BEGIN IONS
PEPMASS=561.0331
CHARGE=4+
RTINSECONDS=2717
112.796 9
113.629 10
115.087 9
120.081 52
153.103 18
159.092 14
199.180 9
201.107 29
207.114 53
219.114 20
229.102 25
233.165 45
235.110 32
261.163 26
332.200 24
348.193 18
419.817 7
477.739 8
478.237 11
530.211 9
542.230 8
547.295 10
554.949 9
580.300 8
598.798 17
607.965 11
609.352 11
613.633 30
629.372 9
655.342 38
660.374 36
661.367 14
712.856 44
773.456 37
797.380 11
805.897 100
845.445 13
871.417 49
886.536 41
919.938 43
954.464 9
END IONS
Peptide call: IFAAPMWDIIEHMEPERR
Est. probability: 0.99
Calculated mass: 2240.0871 Da
Precursor error: +7.2 ppm
Intensity explained: 62%
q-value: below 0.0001
Neutral mass: 2240.103 Da
Residues whose order the peaks leave open: I1-F2, W7-D8, I10-E11, M13-R18
Ion assignments: 954.464 = y7, 477.739 = y7^2+, 598.798 = y9^2+, 655.342 = y10^2+, 805.897 = y12^2+, 871.417 = y13^2+, 919.938 = y14^2+, 613.633 = y14^3+, 478.237 = y15^4+, 261.163 = b2, 332.200 = b3, 712.856 = b12^2+, 797.380 = y12-NH3^2+, 233.165 = a2, 201.107 = int(PM-CO), 219.114 = int(FA), 229.102 = int(PM), 530.211 = int(PMWD), 120.081 = F immonium, 159.092 = W immonium

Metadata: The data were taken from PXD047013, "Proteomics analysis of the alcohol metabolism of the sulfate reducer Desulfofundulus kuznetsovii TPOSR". Sample from Desulfofundulus sp. TPOSR. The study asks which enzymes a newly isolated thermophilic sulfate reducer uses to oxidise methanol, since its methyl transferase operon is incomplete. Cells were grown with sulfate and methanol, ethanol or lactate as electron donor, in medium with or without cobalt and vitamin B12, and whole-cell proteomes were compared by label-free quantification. Recorded for this sample: strain: TPOSR (DSM 110707); genome: GCF_011393055.1; material: cells; treatment: lactate (20 mM) as electron donor; time: mid-exponential phase. Enzyme: trypsin. Setup: Orbitrap Exploris 480, HCD.